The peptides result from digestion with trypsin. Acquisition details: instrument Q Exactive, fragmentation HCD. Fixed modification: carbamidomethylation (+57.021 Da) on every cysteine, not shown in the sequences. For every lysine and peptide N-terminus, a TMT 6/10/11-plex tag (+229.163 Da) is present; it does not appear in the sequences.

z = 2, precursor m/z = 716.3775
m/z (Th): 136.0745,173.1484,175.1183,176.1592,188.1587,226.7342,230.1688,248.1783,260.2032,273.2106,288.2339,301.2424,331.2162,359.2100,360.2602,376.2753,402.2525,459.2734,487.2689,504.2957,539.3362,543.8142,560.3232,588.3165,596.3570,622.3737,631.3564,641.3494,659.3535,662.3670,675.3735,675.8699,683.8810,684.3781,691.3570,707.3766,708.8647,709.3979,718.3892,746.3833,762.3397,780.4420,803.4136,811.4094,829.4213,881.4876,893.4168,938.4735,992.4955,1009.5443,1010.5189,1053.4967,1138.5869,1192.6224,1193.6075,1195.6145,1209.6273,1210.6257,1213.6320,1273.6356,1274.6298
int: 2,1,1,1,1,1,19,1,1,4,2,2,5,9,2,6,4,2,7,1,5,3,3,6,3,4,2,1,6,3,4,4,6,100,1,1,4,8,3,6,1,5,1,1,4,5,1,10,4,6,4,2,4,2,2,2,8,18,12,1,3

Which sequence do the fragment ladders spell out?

Since the precursor at m/z 716.3775 has charge 2+, its neutral mass is 1430.740 Da.

The b ions, taken from the N-terminus, build up from a proton (1.007):
b1 359.2100: +358.2027 = E with the terminal +229.16
b2 487.2689: +128.0589 = Q
b3 588.3165: +101.0476 = T
b4 659.3535: +71.0370 = A
b5 746.3833: +87.0298 = S
b6 893.4168: +147.0335 = M(+15.99)
From the end of the b ladder to the whole peptide (MH+, less water): 520.32 = possibly K(+229.16) + Y (order not shown)

These singly charged ions give only part of the sequence: EQTASM[Oxidation][520.32].

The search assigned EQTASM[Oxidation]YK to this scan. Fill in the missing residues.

Gap 520.32 -> YK[TMT6plex] (520.321)
Its calculated mass is 1430.748 Da, and the precursor gives 1430.740.

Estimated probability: 0.99
Peaks accounted for: {"imm(Y)": 136.0745, "tag ion": 230.1688, "a1": 331.2162, "b1": 359.2100, "y1": 376.2753, "a2": 459.2734, "b2": 487.2689, "y2": 539.3362, "a3": 560.3232, "b3": 588.3165, "y3-CH4SO": 622.3737, "a4": 631.3564, "b4": 659.3535, "precursor-CH4SO++": 684.3781, "precursor-H2O++": 707.3766, "y4-CH4SO": 709.3979, "a5": 718.3892, "b5": 746.3833, "y5-CH4SO": 780.4420, "b6-CH4SO": 829.4213, "y6-CH4SO": 881.4876, "b6": 893.4168, "b7-CH4SO": 992.4955, "y7-CH4SO": 1009.5443}